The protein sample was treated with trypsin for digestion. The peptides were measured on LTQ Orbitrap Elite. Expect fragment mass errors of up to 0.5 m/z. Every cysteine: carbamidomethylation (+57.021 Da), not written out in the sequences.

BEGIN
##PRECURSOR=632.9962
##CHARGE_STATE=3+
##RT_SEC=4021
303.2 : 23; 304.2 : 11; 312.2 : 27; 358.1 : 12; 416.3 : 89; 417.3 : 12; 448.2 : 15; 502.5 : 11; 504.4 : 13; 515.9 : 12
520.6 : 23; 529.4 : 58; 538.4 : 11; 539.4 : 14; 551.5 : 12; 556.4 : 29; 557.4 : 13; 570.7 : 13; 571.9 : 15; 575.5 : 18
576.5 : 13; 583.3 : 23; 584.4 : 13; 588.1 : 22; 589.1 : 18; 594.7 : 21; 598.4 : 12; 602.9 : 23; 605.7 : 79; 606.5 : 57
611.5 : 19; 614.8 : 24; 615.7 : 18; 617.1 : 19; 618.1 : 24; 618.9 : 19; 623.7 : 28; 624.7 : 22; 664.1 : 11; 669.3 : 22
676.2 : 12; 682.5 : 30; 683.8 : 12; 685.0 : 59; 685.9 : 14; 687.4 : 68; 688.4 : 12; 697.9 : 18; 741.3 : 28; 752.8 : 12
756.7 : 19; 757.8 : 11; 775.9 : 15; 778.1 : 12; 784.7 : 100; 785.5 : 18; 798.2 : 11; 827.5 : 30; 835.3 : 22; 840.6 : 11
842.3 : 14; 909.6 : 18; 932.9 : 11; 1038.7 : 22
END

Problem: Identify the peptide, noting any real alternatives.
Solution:
* EVTPEMPEDLQVLLQR - firm

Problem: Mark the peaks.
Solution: 303.2 y2; 312.2 b3-H2O; 416.3 y3; 417.3 y3+i; 529.4 y4; 556.4 b5; 605.7 y10^2; 611.5 y5-NH3; 669.3 b6-H2O; 685.0 b12^2; 687.4 b6; 688.4 b6+i; 741.3 b13^2; 756.7 y6; 757.8 y6+i; 784.7 y13^2; 798.2 b14^2

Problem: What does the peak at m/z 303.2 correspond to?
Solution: The ion y2 gives the peak at m/z 303.2; it corresponds to the last 2 residues (QR), charge 1+.

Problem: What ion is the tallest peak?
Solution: m/z 784.7 is labelled y13^2, which refers to the last 13 residues (PEMPEDLQVLLQR), charge 2+.